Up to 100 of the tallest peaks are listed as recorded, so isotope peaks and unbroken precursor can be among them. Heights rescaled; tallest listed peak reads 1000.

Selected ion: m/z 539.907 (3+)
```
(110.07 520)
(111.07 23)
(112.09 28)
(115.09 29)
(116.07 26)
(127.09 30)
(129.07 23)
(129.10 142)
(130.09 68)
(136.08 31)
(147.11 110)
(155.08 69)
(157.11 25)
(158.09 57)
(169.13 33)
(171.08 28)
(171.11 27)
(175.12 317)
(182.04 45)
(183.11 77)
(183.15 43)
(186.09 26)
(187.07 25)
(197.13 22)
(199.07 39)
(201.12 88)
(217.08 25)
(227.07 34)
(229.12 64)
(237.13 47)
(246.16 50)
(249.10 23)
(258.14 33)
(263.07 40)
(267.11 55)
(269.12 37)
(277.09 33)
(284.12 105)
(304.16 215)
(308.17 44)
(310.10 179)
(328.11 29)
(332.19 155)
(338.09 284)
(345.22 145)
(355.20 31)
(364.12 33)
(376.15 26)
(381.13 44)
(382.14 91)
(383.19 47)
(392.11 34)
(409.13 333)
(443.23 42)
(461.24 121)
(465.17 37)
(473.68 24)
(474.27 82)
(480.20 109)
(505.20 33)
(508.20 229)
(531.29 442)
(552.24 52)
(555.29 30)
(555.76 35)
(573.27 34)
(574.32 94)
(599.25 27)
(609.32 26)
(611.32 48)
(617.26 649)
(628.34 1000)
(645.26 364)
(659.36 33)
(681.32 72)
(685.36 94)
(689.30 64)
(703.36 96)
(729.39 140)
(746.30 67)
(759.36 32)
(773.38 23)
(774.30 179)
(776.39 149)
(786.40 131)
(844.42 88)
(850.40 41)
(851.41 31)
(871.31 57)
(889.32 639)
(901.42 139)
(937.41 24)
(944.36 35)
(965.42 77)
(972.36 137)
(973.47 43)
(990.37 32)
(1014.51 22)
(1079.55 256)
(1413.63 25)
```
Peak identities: 175.12 y1+, 246.16 y2+, 345.22 y3+, 474.27 y4+, 531.29 y5+, 628.34 y6+, 729.39 y7+, 844.42 y8+, 555.76 y10++, 338.09 b3+, 409.13 b4+, 508.20 b5+, 645.26 b6+, 774.30 b7+, 889.32 b8+, 990.37 b9+, 157.11 y1-H2O+, 158.09 y1-NH3+, 611.32 y6-NH3+, 871.31 b8-H2O+, 972.36 b9-H2O+, 310.10 a3+, 381.13 a4+, 480.20 a5+, 617.26 a6+, 746.30 a7+, 127.09 internal PG-CO, 155.08 internal PG, 171.11 internal AV, 187.07 internal GE, 199.07 internal DT-H2O, 201.12 internal EV-CO, 217.08 internal DT, 229.12 internal EV, 237.13 internal VH, 249.10 internal HE-H2O, 267.11 internal HE, 284.12 internal PGE, 308.17 internal HAV, 364.12 internal HED-H2O, 382.14 internal HED, 383.19 internal PGEV, 110.07 imm H, 112.09 imm R-NH3, 111.07 imm H iso1
Best candidate: C[Pyro-carbamidomethyl]GHAVHEDTPGEVAR
P(correct): 70%
Competing matches: nothing close
Precursor neutral mass: 1616.699 Da

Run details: Species in the dataset: Spodoptera frugiperda and Trichoplusia ni. The sample: strain: Sf21; material: cells; extract: tryptic peptides, high pH reversed-phase prefractionated; method: MaxQuant Andromeda peak list, HCD FTMS. The digestion used trypsin. Fragment peaks have been charge-reduced to 1+ wherever their charge could be determined.